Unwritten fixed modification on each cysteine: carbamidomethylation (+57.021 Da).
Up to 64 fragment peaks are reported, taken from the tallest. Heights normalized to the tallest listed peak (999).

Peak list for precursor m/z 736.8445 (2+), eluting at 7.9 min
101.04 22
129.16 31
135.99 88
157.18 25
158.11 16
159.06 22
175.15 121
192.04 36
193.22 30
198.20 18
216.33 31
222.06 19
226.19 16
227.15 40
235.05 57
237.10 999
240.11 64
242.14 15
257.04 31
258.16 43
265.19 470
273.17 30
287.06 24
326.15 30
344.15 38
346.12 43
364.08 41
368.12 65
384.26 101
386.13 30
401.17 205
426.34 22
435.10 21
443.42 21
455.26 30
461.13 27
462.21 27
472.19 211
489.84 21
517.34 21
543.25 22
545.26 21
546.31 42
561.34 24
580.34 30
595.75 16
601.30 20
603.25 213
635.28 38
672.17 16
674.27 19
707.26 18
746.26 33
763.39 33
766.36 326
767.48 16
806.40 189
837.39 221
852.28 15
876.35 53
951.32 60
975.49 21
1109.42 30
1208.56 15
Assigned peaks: 237.10 [a2]; 265.19 [b2]; 766.36 [y6]; 837.39 [y7]; 603.25 [y5]; 472.19 [y4]; 401.17 [y3]; 175.15 [y1]; 135.99 [imm. Y]; 951.32 [y8]; 346.12 [b3-H2O]; 364.08 [b3]; 1109.42 [y10]; 455.26 [y4-NH3]; 287.06 [y2-NH3]; 707.26 [b7]; 767.48 [y6 isotope]; 1208.56 [y11]
Best hit: TYVGTNAYMAPER (very high, 99%)
Mods: none
Precursor mass error: -1.4 ppm
Explained intensity: 67%
Bonds covered: 9 of 12
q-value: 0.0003

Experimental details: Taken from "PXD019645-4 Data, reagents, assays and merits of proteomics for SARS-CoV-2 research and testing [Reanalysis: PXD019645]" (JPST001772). Cell lysates digested, fractionated, analysed by LC-MS/MS on an Orbitrap Fusion Lumos. Cleaved with trypsin. Note that the instrument was Orbitrap Fusion Lumos. Fragments were measured at unit resolution, so match them within 0.5 m/z.